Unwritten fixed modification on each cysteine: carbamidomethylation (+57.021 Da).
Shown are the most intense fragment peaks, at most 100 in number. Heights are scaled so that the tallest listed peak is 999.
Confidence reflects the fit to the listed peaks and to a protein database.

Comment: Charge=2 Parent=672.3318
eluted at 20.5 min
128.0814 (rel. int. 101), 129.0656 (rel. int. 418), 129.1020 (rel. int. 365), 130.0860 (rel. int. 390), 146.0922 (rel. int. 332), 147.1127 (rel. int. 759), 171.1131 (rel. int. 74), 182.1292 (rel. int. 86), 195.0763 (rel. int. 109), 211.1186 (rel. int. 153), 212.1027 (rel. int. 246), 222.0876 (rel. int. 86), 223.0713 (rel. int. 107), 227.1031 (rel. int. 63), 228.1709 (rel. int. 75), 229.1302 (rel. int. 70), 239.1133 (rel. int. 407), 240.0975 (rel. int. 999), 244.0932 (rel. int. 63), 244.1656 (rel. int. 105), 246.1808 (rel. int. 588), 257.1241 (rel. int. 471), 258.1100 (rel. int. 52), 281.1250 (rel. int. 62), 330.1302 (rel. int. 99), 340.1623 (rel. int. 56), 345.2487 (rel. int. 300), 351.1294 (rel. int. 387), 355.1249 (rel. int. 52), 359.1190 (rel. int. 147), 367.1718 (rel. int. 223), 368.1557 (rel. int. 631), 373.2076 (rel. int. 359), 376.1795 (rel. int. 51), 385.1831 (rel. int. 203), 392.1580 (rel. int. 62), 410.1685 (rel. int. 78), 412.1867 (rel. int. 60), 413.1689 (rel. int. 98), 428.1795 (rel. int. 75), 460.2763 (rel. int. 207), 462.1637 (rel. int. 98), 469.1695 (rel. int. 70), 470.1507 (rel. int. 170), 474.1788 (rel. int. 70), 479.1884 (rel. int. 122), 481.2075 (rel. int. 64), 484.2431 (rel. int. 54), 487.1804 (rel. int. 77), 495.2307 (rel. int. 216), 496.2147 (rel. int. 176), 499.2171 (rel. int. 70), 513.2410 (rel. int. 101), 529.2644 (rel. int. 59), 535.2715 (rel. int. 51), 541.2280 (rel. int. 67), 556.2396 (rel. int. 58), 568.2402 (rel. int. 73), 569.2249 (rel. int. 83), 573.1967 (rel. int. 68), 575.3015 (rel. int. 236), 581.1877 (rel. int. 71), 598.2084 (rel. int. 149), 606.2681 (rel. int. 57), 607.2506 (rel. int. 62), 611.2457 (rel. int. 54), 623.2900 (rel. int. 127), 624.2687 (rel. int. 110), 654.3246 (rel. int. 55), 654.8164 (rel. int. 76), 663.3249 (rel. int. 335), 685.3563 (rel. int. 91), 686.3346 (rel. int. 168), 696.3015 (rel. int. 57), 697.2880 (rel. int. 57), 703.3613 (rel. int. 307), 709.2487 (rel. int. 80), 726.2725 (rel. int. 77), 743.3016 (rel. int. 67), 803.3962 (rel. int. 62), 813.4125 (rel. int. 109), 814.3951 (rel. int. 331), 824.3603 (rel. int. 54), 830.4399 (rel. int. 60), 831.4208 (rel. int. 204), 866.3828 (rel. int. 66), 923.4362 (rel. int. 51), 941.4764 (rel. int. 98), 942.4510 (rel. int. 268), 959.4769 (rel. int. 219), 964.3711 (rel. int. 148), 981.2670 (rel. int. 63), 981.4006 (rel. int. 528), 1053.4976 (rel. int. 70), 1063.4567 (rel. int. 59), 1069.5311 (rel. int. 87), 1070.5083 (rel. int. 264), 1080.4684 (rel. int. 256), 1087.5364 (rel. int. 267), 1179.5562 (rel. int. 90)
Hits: {"QQQQQQN[Deamidated]DVVK": "almost certain"}
Modifications: deamidation on N7
Formula: C54H90N18O22
Monoisotopic mass: 1342.6477 Da
Precursor error: +1.0 ppm
Explained intensity: 64%
Species: Homo sapiens
Labelled peaks:
240.0975 → b2-NH3
147.1127 → y1
368.1557 → b3-NH3
246.1808 → y2
981.4006 → b8-H2O
257.1241 → b2
239.1133 → b2-H2O
130.0860 → y1-NH3
129.1020 → y1-H2O
663.3249 → prec-H2O++
814.3951 → y7-NH3
703.3613 → y6
345.2487 → y3
942.4510 → y8-NH3
1087.5364 → y9
1070.5083 → y9-NH3
1080.4684 → b9-H2O
575.3015 → y5
367.1718 → b3-H2O
959.4769 → y8
495.2307 → b4-H2O
460.2763 → y4
831.4208 → y7
385.1831 → b3
496.2147 → b4-NH3
686.3346 → y6-NH3
359.1190 → int QN[Deamidated]D
623.2900 → b5-H2O
624.2687 → b5-NH3
813.4125 → y7-H2O
513.2410 → b4
330.1302 → int N[Deamidated]DV
941.4764 → y8-H2O
685.3563 → y6-H2O
1069.5311 → y9-H2O
487.1804 → int QQN[Deamidated]D
228.1709 → y2-H2O
229.1302 → a2
244.0932 → int QN[Deamidated]
535.2715 → y9-H2O++

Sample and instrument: The sample is from Homo sapiens. Experimental condition: clinical group: histologically normal; time: adult; material: CD8+ T cells; extract: SDS-PAGE gel protein fractionation; method: gel fractionation, LTQ Orbitrap Elite; fraction: 20. Digestion: trypsin. MS/MS fragmentation: HCD.